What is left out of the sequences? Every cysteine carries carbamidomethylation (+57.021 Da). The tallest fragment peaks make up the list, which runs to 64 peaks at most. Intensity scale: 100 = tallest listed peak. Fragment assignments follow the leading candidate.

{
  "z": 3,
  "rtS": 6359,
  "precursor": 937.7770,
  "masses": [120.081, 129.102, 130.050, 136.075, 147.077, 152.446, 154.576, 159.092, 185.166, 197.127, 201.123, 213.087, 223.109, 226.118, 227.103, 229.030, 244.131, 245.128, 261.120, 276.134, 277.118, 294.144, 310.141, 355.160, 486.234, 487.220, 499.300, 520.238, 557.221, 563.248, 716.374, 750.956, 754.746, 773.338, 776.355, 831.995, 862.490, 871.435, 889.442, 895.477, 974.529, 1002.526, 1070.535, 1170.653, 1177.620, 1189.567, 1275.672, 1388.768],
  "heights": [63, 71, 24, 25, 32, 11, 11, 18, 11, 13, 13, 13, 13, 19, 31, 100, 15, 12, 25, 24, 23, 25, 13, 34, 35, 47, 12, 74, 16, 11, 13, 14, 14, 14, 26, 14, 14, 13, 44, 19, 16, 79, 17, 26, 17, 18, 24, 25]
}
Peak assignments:
y2	294.14
y4	520.24
b5	563.25
b7	776.36
b8	889.44
b9	1002.53
y2-H2O	276.13
y2-NH3	277.12
b8-H2O	871.44
a9	974.53
internal PEQ	355.16
internal PTEGGD	557.22
imm F	120.08
Proposed sequence: KSSEMNVLIPTEGGDFNEFPVPEQF - 0.90
Mods: none; Formula: C126H187N29O42S; Calculated monoisotopic mass: 2810.3109 Da; Share of listed intensity explained: 36%; Cleavages seen: 6 of 24; Taxon: Homo sapiens; Measured neutral mass: 2810.309 Da; Order not shown by the fragments: K1-M5, N6-V7, P10-V21, P22-E23, Q24-F25

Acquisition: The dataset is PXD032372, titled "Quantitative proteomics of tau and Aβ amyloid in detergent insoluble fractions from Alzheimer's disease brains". The origin of the sample is Homo sapiens. Experimental condition: material: frontal cortex; clinical group: Alzheimer's disease. Proteolysis: Lys-N. The spectra come from Orbitrap Eclipse, and fragmentation was by HCD.